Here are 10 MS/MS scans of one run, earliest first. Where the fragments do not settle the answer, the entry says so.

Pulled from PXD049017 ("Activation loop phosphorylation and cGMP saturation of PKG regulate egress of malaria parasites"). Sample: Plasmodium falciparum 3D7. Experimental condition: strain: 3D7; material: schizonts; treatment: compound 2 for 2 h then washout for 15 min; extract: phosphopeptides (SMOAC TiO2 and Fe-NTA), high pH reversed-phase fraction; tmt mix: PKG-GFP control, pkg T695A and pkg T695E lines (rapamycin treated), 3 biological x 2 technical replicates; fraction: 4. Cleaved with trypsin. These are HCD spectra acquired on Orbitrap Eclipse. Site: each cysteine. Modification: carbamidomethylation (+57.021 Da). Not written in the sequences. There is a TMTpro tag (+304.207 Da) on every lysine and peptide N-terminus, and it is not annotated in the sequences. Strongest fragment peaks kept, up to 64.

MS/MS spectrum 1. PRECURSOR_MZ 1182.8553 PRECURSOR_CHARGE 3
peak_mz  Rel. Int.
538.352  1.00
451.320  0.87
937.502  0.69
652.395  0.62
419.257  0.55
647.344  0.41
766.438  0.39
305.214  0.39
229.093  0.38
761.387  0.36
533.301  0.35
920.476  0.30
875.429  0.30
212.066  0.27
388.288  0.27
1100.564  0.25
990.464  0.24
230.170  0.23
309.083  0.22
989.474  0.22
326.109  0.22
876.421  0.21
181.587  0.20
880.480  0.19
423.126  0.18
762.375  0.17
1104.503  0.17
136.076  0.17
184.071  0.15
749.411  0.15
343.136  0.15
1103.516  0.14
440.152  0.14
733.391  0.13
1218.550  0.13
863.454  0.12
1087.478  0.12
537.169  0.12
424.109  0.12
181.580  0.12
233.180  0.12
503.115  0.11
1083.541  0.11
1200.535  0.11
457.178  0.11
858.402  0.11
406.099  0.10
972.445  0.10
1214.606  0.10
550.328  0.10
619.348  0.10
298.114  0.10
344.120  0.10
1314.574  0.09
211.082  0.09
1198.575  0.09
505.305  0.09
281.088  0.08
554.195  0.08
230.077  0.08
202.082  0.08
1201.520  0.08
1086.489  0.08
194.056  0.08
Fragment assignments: 451.320 y1 +K, 538.352 y2 +S, 652.395 y3 +N, 419.257 b1 +N, 533.301 b2 +N, 647.344 b3 +N, 761.387 b4 +N, 875.429 b5 +N, 989.474 b6 +N, 1103.516 b7 +N, 858.402 b5-NH3, 972.445 b6-NH3, 1086.489 b7-NH3, 505.305 a2, 619.348 a3, 733.391 a4, 343.136 internal NNN, 457.178 internal NNNN, 305.214 whole tag
Top candidate: NNNNNNNIDNT[Phospho]ELNGMIEEDT[Phospho]GNSK (good)
Theoretical neutral mass: 3545.5264 Da
Protein match: Tudor staphylococcal nuclease (PF3D7_1136300, Q8II01)
Precursor neutral mass: 3545.544 Da
Residues whose order the peaks leave open: I8-G22

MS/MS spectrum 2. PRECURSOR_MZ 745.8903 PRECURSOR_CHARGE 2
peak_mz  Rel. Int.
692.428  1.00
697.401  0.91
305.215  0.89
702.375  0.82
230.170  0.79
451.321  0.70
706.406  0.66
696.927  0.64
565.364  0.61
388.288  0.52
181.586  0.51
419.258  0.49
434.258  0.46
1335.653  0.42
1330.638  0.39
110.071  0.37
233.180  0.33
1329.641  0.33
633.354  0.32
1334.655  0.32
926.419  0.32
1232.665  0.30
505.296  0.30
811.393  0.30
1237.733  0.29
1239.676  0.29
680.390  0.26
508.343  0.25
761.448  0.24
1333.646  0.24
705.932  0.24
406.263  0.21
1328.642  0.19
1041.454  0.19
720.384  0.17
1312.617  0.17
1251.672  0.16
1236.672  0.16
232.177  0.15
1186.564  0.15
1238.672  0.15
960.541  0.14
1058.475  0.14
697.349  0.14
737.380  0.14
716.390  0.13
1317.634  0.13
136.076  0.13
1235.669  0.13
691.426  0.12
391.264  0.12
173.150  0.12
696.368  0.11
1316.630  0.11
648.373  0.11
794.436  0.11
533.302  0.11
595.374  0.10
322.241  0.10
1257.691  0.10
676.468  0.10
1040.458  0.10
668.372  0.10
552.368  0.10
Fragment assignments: 451.321 y1 +K, 565.364 y2 +N, 680.390 y3 +D, 794.436 y4 +N, 419.258 b1 +N, 697.349 b3 +YD, 811.393 b4 +N, 926.419 b5 +D, 1040.458 b6 +N, 391.264 a1, 737.380 prec-NH3++, 136.076 immonium Y, 305.215 whole tag
Top candidate: NYDNDNK (speculative); alternatively NNYDDNK (speculative)
More than one peptide fits the precursor and some of the fragments.
Precursor neutral mass: 1489.766 Da

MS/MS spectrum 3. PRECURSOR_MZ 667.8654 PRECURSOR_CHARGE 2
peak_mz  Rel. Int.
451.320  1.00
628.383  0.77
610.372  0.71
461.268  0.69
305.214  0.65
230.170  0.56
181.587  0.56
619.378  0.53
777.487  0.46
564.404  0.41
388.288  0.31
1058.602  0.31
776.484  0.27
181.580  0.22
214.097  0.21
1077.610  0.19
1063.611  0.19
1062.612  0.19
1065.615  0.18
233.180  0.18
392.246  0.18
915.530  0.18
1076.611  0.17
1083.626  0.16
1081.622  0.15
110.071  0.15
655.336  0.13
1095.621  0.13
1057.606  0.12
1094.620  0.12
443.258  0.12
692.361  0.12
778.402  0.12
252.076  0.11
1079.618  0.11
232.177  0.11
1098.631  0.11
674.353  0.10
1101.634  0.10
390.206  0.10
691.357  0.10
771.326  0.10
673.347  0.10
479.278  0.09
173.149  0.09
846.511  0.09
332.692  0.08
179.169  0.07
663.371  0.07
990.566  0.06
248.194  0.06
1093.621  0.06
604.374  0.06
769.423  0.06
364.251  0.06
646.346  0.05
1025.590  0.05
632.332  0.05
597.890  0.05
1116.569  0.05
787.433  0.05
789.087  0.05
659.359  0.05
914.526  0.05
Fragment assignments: 451.320 y1 +K, 769.423 y4 +GTC, 392.246 b1 +S, 479.278 b2 +S, 461.268 b2-H2O, 364.251 a1, 659.359 prec-NH3++, 305.214 whole tag
Top candidate: SSSGTCK (speculative)
Precursor neutral mass: 1333.716 Da

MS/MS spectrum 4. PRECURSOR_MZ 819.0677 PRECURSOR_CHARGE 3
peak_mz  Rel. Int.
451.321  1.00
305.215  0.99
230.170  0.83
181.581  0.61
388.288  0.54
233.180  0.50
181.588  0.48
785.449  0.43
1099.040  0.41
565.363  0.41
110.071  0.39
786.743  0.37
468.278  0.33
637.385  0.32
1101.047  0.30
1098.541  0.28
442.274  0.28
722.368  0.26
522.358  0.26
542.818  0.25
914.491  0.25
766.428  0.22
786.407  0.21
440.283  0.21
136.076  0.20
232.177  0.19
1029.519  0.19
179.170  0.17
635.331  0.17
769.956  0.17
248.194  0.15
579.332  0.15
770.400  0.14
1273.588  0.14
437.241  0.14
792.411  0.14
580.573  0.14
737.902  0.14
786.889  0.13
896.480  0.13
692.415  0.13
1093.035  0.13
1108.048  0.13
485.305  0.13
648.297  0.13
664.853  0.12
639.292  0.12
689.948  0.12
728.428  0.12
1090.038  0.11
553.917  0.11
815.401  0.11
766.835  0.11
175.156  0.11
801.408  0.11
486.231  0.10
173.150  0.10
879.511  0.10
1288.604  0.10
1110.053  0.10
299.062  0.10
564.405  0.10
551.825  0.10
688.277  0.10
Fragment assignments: none made
Top candidate: no peptide assigned
Precursor neutral mass: 2454.181 Da

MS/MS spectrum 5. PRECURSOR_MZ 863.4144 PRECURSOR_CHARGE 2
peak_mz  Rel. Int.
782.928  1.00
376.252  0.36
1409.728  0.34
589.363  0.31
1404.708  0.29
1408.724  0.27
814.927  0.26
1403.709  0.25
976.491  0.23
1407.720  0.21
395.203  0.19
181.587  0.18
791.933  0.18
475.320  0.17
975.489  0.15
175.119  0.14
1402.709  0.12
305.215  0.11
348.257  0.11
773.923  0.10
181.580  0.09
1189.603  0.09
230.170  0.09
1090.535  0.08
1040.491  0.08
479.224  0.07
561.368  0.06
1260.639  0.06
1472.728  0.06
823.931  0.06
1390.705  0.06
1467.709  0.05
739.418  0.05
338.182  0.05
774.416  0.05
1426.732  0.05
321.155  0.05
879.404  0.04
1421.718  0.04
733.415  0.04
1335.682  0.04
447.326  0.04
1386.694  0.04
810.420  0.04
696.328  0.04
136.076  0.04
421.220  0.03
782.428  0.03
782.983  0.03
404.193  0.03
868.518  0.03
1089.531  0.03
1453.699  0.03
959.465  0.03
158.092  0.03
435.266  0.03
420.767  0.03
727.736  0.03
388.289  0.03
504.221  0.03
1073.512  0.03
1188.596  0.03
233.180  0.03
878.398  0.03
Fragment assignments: 175.119 y1 +R, 338.182 y2 +Y, 376.252 b1 +A, 475.320 b2 +V, 589.363 b3 +N, 158.092 y1-NH3, 321.155 y2-NH3, 421.220 y3-CH4SO, 696.328 y6-CH4SO, 868.518 b6-H3PO4, 348.257 a1, 447.326 a2, 561.368 a3, 136.076 immonium Y, 305.215 whole tag
Top candidate: AVNPS[Phospho]ISSTM[Oxidation]YR (speculative); alternatively AVNPSISS[Phospho]TM[Oxidation]YR (speculative); alternatively AVNPSIS[Phospho]STM[Oxidation]YR (speculative); alternatively AVNPSISST[Phospho]M[Oxidation]YR (speculative)
The fragments leave the site open.
Precursor neutral mass: 1724.814 Da

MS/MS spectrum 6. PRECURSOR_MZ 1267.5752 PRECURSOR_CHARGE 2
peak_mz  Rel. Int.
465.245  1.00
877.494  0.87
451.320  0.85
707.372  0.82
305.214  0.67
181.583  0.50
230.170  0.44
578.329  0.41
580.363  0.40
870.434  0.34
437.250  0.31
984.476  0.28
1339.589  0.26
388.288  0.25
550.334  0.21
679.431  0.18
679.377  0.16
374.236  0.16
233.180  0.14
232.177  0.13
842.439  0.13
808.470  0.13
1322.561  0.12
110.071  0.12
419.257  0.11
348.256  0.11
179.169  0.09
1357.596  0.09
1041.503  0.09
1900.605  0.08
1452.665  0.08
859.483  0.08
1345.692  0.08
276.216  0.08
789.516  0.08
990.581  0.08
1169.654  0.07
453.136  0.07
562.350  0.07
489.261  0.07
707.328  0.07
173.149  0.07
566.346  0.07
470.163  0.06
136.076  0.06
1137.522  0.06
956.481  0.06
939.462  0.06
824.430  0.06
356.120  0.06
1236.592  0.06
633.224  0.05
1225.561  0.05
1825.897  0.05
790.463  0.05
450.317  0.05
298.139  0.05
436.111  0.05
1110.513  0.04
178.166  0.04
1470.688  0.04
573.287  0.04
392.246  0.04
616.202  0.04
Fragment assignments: none made
Top candidate: no peptide assigned
Precursor neutral mass: 2533.136 Da

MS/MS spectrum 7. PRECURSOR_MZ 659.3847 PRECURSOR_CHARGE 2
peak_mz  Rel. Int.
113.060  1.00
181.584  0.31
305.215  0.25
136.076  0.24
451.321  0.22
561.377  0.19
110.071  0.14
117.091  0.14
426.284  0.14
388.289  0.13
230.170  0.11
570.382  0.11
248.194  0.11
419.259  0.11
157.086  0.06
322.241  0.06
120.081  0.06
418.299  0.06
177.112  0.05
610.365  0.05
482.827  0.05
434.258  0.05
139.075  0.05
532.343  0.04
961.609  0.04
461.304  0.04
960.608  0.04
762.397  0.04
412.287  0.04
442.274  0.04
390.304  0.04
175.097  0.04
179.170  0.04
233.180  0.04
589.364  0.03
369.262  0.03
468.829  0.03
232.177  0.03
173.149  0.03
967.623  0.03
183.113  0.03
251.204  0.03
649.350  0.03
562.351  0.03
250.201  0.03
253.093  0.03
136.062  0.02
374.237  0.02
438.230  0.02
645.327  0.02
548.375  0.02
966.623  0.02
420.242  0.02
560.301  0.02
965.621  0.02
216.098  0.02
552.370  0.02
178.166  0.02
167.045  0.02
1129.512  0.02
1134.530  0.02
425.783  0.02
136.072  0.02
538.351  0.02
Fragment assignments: none made
Top candidate: no confident match
Precursor neutral mass: 1316.755 Da

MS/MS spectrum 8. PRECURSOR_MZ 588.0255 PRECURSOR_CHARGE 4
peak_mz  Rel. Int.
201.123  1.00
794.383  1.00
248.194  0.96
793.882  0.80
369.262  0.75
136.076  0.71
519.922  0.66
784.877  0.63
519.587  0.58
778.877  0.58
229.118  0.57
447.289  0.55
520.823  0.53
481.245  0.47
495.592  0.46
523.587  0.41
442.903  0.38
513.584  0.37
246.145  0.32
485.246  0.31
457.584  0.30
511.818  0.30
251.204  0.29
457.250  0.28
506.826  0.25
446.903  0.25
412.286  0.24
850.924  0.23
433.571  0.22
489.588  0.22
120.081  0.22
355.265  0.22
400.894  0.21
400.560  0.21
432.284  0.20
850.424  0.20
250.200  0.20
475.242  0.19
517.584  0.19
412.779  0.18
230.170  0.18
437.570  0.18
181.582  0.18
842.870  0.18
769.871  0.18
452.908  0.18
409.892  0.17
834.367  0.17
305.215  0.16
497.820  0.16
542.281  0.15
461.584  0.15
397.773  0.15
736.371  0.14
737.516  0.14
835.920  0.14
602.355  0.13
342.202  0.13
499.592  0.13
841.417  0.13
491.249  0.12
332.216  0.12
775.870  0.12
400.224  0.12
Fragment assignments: none made
Top candidate: unknown
Precursor neutral mass: 2348.073 Da

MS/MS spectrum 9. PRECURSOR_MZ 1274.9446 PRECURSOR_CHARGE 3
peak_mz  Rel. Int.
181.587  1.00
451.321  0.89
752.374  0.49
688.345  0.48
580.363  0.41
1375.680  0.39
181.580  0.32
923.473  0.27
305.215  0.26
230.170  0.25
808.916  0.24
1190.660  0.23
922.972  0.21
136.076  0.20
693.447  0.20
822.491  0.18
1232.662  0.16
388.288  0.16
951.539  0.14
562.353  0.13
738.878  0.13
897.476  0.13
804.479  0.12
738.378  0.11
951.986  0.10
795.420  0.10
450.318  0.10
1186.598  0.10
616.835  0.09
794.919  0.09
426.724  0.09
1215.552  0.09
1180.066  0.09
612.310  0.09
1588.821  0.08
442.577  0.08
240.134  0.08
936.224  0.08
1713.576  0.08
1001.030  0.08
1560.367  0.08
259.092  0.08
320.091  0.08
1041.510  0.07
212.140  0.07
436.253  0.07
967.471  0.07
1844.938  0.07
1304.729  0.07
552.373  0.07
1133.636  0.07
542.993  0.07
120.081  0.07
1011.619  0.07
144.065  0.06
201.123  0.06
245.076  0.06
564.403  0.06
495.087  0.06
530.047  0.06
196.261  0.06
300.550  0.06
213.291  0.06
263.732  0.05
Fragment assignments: none made
Top candidate: no peptide assigned
Precursor neutral mass: 3821.812 Da

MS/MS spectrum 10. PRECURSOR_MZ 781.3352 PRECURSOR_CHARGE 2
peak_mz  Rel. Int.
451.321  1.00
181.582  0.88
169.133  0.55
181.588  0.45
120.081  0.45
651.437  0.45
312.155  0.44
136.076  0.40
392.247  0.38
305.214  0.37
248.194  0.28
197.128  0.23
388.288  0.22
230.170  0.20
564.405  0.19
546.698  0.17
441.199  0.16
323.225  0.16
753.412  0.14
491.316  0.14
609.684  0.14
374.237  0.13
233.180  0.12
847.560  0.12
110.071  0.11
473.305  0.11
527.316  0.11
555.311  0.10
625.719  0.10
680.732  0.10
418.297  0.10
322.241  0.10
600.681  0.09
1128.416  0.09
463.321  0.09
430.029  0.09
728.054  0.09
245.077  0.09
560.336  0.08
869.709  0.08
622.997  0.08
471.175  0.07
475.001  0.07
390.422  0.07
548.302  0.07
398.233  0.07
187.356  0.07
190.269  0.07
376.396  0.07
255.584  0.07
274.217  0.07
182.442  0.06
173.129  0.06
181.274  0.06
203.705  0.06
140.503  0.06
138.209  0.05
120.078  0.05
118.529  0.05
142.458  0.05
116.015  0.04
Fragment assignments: none made
Top candidate: no peptide assigned
Precursor neutral mass: 1560.656 Da